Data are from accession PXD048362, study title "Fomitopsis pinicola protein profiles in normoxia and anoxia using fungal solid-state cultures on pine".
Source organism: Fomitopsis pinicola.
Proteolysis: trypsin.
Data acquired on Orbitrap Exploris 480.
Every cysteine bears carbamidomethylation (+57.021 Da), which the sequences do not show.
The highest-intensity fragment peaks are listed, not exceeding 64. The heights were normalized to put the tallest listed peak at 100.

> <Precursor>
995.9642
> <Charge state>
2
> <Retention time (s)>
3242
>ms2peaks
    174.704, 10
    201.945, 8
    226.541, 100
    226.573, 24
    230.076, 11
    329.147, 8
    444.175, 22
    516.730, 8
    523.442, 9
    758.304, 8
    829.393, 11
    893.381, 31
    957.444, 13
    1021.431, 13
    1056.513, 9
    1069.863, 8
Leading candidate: NDVDVGTGLVGAPACGDVM[Oxidation]K
Estimated confidence: 90%
Modifications: oxidation on M19
Molecular formula: C81H135N23O31S2
Monoisotopic mass: 1989.9136 Da
Mass error: +0.1 ppm
Share of listed intensity explained: 36%
Annotated peaks:
| m/z | ion |
|---|---|
| 893.381 | y8 |
| 1021.431 | y10 |
| 230.076 | b2 |
| 329.147 | b3 |
| 444.175 | b4 |
| 957.444 | y10-CH4SO |
| 1056.513 | y11-CH4SO |